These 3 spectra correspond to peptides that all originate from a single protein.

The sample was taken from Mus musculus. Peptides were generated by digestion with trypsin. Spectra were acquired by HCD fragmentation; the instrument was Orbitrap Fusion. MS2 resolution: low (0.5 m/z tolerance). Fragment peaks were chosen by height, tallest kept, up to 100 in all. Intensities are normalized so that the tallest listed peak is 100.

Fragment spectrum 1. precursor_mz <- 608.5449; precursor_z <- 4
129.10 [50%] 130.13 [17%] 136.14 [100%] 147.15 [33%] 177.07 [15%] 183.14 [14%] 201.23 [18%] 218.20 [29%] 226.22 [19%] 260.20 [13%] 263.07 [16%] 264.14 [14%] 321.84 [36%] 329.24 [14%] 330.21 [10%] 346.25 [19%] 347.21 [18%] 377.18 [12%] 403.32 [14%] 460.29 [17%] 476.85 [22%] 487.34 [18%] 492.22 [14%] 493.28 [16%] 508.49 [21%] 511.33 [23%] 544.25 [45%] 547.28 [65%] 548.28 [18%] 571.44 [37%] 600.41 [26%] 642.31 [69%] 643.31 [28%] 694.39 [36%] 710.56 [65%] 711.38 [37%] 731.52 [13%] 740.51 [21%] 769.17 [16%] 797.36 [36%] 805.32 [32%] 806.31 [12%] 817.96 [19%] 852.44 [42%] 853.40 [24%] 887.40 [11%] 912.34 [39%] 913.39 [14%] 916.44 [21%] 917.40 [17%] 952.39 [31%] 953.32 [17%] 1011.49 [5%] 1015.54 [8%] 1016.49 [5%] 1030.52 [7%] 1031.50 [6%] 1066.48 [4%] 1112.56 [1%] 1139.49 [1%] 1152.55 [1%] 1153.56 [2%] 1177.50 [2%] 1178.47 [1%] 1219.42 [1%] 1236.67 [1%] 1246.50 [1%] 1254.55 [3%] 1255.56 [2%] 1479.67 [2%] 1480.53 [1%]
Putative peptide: GRPVTMYM(+15.99)PKDQVDSYSLEAK, probability 0.99
Ions assigned: 136.14 = Y immonium, 642.31 = b_6, 710.56 = y_6 or b_12 2+, 547.28 = y_5, 129.10 = y_1-H2O, 852.44 = b_15-H2O 2+, 912.34 = y_8, 797.36 = y_7, 321.84 = b_6 2+, 147.15 = y_1, 805.32 = b_7, 952.39 = b_8, 218.20 = y_2, 643.31 = b_6 13C, 511.33 = b_5, 476.85 = b_8 2+, 740.51 = y_13 2+, 817.96 = b_14 2+, 201.23 = y_2-NH3, 548.28 = y_5 13C, 460.29 = y_4, 953.32 = b_8 13C, 493.28 = b_5-H2O, 403.32 = b_7 2+, 329.24 = y_3-H2O, 913.39 = y_8 13C, 731.52 = y_13-H2O 2+, 806.31 = b_7 13C, 1254.55 = y_11, 1177.50 = b_10, 1255.56 = y_11 13C, 1479.67 = y_13, 1139.49 = y_10, 1178.47 = b_10 13C, 1480.53 = y_13 13C

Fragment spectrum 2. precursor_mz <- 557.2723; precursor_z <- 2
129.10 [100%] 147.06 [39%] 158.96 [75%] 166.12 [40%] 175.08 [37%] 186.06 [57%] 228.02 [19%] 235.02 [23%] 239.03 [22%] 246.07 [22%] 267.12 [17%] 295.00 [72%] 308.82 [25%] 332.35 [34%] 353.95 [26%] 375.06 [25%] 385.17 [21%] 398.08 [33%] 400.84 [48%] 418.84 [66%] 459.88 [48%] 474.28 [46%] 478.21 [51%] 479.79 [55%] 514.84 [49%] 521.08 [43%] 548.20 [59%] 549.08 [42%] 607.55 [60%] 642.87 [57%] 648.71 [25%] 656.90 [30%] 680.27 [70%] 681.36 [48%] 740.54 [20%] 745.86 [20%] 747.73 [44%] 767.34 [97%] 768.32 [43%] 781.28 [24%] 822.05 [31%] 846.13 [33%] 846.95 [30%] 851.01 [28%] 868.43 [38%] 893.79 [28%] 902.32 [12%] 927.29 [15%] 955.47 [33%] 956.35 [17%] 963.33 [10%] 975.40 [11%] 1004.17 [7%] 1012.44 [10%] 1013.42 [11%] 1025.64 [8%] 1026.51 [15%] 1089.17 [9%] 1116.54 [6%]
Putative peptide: TGSTSSSSSGKK, probability 0.99
Ions assigned: 767.34 = y_8, 158.96 = b_2, 680.27 = y_7, 548.20 = p-H2O 2+, 478.21 = y_10 2+, 768.32 = y_8 13C, 521.08 = b_6, 147.06 = y_1, 868.43 = y_9, 955.47 = y_10, 375.06 = y_8-H2O 2+, 246.07 = b_3, 228.02 = b_3-H2O, 956.35 = y_10 13C, 1012.44 = y_11

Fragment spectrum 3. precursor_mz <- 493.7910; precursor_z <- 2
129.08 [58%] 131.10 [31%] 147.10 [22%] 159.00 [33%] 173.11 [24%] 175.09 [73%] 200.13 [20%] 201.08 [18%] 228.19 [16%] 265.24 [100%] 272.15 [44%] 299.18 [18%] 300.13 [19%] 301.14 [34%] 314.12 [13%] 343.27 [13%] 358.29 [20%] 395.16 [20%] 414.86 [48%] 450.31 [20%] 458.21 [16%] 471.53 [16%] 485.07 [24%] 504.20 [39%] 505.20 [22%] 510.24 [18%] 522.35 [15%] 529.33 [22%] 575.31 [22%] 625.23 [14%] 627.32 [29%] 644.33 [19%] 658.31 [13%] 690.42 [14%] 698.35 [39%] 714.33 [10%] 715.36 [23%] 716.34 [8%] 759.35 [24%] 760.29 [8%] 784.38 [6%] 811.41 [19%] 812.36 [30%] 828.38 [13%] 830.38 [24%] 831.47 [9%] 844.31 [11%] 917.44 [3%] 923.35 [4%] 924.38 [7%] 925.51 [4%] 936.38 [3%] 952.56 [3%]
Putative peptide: SALADVVRR, probability 0.99
Ions assigned: 265.24 = y_4 2+, 175.09 = y_1, 414.86 = y_7 2+, 272.15 = b_3, 698.35 = y_6-NH3, 159.00 = b_2, 131.10 = a_2, 812.36 = b_8, 627.32 = y_5-NH3, 715.36 = y_6, 529.33 = y_4, 450.31 = y_8 2+, 358.29 = y_6 2+, 644.33 = y_5, 811.41 = y_7-NH3, 458.21 = b_5, 828.38 = y_7, 314.12 = y_2-NH3, 343.27 = b_4, 716.34 = y_6 13C, 784.38 = a_8

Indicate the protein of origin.
Echinoderm microtubule-associated protein-like 1 (Eml1, Q05BC3).

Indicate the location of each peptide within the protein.
SALADVVRR (57-65), TGSTSSSSSGKK (157-168), GRPVTMYMPKDQVDSYSLEAK (192-212).

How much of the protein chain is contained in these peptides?
The covered part amounts to 42 of 814 residues (5%).